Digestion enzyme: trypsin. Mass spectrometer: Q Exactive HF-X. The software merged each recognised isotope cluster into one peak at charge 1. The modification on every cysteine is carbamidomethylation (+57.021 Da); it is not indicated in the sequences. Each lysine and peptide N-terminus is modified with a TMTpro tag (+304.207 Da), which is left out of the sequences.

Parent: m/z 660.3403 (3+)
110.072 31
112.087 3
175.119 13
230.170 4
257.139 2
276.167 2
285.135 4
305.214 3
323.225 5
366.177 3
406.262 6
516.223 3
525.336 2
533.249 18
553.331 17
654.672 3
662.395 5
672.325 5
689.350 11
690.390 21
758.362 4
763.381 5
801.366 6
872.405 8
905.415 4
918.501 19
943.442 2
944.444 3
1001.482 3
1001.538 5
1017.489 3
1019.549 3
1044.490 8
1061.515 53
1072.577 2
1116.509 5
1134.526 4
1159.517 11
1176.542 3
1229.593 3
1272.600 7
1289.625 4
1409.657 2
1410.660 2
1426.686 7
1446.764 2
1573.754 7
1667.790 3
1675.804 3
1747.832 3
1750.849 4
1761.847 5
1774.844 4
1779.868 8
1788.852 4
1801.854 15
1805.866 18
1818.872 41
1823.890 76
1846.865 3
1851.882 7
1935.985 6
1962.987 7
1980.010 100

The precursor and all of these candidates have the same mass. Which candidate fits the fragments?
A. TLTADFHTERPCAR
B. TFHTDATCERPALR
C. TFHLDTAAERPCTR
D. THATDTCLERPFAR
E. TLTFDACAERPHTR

TFHLDTAAERPCTR, listed as C.

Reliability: 99%
Annotation:
mz,ion
175.12,y1
276.17,y2
533.25,y4
689.35,y5
1061.52,y9
1176.54,y10
1289.63,y11
1426.69,y12
1573.75,y13
406.26,b1
553.33,b2
690.39,b3
918.50,b5
1019.55,b6
1446.76,b10
516.22,y4-NH3
672.33,y5-NH3
801.37,y6-NH3
872.41,y7-NH3
943.44,y8-NH3
1044.49,y9-NH3
1159.52,y10-NH3
1272.60,y11-NH3
1409.66,y12-NH3
1001.54,b6-H2O
1072.58,b7-H2O
525.34,a2
662.40,a3
654.67,precursor-NH3+++
257.14,internal FH-CO
285.14,internal FH
366.18,internal HLD
110.07,Imm-H
112.09,Imm-R-NH3
305.21,tag ion
1410.66,y12-NH3 isotope